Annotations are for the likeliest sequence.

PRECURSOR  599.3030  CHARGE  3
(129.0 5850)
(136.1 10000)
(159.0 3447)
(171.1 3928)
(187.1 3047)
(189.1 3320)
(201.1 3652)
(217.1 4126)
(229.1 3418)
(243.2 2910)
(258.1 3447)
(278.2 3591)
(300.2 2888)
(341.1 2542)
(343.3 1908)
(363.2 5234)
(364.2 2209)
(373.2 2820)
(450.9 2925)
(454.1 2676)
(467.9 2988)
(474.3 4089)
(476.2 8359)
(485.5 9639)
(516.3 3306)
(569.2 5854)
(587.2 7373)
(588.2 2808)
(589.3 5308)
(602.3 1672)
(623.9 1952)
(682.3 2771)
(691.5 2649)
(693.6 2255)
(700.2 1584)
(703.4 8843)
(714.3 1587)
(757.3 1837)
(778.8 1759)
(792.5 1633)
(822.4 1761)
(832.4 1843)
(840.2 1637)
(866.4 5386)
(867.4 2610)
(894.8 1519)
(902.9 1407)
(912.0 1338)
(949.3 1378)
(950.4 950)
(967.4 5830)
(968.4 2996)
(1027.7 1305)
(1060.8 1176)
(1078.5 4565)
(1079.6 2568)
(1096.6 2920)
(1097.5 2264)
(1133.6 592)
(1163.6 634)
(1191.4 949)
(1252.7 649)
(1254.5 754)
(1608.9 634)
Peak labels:
136.1: imm. Y
703.4: y6+
476.2: y4+
587.2: b6+
569.2: b6-H2O+
129.0: y1-H2O+
967.4: y8+
866.4: y7+
589.3: y5+
363.2: y3+
217.1: b2+
189.1: a2+
516.3: b5+
968.4: y8+ isotope
1096.6: y9+
588.2: b6+ isotope
682.3: b7-H2O+
867.4: y7+ isotope
1097.5: y9+ isotope
700.2: b7+
Possible identities:
- TDIDAAIETYNLLSEK [99%]
Modifications: none; Formula: C78H126N18O30; Calculated monoisotopic mass: 1794.8887 Da; Mass error: -0.9 ppm; Explained intensity: 48%; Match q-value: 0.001; Observed mass: 1794.887 Da; Residues whose order the peaks leave open: T1-D2, I3-A5, S14-K16

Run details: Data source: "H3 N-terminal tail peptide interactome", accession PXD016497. Organism(s): Xenopus laevis. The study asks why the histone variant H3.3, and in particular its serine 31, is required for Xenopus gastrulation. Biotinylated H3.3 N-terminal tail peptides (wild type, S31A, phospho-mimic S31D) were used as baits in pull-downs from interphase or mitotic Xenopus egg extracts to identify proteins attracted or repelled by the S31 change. The sample: material: egg extract; extract: biotinylated H3.3 N-terminal tail peptide pull-down, streptavidin beads. Proteins were proteolysed with trypsin. Acquisition details: instrument Orbitrap Fusion, fragmentation HCD. Expect fragment mass errors of up to 0.5 m/z.